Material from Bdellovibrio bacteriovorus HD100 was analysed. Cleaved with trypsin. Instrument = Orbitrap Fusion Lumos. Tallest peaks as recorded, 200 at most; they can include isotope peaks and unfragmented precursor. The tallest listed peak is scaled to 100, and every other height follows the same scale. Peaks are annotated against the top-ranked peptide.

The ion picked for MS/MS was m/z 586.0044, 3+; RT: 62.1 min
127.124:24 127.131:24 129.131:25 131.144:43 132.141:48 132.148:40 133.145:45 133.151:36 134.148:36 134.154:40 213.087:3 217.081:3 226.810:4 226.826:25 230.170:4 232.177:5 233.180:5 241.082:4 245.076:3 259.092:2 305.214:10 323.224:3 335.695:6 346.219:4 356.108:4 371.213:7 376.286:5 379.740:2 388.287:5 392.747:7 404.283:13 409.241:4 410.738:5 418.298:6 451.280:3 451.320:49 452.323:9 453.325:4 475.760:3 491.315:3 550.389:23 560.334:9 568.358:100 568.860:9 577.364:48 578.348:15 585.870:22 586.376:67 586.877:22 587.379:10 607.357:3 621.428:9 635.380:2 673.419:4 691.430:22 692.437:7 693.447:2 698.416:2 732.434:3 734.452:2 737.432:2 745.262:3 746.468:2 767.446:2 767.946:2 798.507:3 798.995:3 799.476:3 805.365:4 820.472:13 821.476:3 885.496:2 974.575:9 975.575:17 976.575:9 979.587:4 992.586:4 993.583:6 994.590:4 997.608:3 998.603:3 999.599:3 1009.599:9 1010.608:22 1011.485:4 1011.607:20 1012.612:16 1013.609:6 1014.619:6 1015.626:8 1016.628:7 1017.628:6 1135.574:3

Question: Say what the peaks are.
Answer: 451.32: y1 +K[TMTpro], 550.39: y2 +V, 621.43: y3 +A, 404.28: b1 +[TMTpro]-V, 491.32: b2 +S, 578.35: b3 +S, 691.43: b4 +L, 820.47: b5 +E, 1135.57: b8 +EDA, 560.33: b3-H2O, 673.42: b4-H2O, 376.29: a1, 305.21: tag ion, 127.12: reporter, 127.13: reporter, 129.13: reporter, 131.14: reporter, 132.14: reporter, 132.15: reporter, 133.15: reporter, 133.15: reporter, 134.15: reporter, 134.15: reporter, 452.32: y1 iso1, 453.33: y1 iso2, 692.44: b4 iso1, 693.45: b4 iso2, 821.48: b5 iso1

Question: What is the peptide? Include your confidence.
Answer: [TMTpro]-VSSLEEDAAVK[TMTpro]
Estimated confidence: 0.99